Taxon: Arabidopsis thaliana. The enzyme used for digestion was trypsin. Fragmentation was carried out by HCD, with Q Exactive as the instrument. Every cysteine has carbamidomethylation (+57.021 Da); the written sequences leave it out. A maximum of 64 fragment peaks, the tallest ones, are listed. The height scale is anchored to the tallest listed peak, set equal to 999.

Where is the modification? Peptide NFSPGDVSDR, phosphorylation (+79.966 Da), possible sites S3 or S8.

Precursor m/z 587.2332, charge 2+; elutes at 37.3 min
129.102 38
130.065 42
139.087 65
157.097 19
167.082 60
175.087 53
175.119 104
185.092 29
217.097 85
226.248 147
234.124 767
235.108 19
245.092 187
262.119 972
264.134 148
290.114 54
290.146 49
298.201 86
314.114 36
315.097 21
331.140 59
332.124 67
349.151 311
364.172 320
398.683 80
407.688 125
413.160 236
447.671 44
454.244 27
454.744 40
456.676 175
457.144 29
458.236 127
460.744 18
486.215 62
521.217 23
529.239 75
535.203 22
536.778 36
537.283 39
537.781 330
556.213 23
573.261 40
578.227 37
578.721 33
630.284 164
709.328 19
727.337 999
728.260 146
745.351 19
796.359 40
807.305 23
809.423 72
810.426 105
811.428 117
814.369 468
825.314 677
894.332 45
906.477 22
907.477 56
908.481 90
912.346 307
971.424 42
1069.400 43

The location is S8: NFSPGDVS[Phospho]DR. The signal assigned to b3 at 349.151, y7²⁺ at 413.160 and y7 at 825.314 is compatible with S8 and not with S3.

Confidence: very high, 99%
Fragment assignments:
157.097 int SP-CO
167.082 int SP-H2O
175.119 y1
185.092 int SP
217.097 int FS-H2O
234.124 a2
235.108 int FS
245.092 b2-NH3
262.119 b2
290.146 y2
331.140 b3-H2O
332.124 b3-NH3
349.151 b3
364.172 y7-H3PO4²⁺
407.688 y8-H3PO4²⁺
413.160 y7²⁺
447.671 y8-H2O²⁺
456.676 y8²⁺
457.144 y3
458.236 y4-H3PO4
556.213 y4
573.261 y5-H3PO4
578.227 parent-H2O²⁺
578.721 parent-NH3²⁺
630.284 y6-H3PO4
727.337 y7-H3PO4
728.260 y6
807.305 y7-H2O
814.369 y8-H3PO4
825.314 y7
894.332 y8-H2O
912.346 y8